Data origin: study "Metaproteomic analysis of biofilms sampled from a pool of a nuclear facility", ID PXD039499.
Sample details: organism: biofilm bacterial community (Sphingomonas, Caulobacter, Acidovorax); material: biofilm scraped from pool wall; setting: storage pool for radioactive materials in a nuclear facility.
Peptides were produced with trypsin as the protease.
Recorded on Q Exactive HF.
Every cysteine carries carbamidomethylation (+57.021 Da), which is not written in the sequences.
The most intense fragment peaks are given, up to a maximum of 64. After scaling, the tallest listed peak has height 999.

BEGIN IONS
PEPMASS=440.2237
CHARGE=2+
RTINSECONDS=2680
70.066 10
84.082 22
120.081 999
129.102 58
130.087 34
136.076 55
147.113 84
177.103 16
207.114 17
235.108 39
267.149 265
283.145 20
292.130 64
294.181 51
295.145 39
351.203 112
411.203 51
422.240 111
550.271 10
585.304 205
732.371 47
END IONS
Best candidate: FFYAGFK 99%
Modifications: none
Chemical formula: C47H58N8O9
Precursor error: +0.2 ppm
Residues whose order the peaks leave open: none
Annotation: 84.082 = imm(K-NH3), 120.081 = imm(F), 129.102 = y(1)-H2O, 130.087 = y(1)-NH3, 136.076 = imm(Y), 147.113 = y(1), 207.114 = internal YA-CO, 235.108 = internal YA, 267.149 = a(2), 292.130 = internal YAG, 294.181 = y(2), 295.145 = b(2), 351.203 = y(3), 422.240 = y(4), 585.304 = y(5), 732.371 = y(6)